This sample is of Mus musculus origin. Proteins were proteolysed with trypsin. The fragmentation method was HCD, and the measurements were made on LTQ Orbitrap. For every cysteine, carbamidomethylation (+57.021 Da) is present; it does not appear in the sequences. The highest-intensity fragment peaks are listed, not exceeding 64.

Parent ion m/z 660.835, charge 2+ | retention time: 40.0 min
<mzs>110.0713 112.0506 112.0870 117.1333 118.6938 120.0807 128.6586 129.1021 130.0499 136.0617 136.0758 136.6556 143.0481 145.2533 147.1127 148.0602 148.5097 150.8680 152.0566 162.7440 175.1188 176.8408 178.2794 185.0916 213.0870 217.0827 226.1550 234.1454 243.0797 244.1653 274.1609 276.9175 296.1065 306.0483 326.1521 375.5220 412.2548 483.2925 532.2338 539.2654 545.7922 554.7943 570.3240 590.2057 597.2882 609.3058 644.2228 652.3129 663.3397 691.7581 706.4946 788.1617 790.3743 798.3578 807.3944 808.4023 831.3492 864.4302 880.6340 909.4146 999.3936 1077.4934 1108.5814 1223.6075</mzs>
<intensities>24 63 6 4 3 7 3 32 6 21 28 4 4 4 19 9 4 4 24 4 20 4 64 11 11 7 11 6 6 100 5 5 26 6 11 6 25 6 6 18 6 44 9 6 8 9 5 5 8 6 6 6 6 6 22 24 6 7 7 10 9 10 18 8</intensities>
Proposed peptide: PDPSK[Biotin]SAPAPK (70%)
Measured neutral mass: 1319.655 Da
Explained peaks: 129.1021 y1-H2O+, 147.1127 y1+, 185.0916 a2+, 213.0870 b2+, 226.1550 y2-H2O+, 244.1653 y2+, 412.2548 y4+, 483.2925 y5+, 539.2654 int. PSK[Biotin], 545.7922 y9-H2O++, 554.7943 y9++, 570.3240 y6+, 909.4146 b7+, 1077.4934 b9+, 1108.5814 y9+, 1223.6075 y10+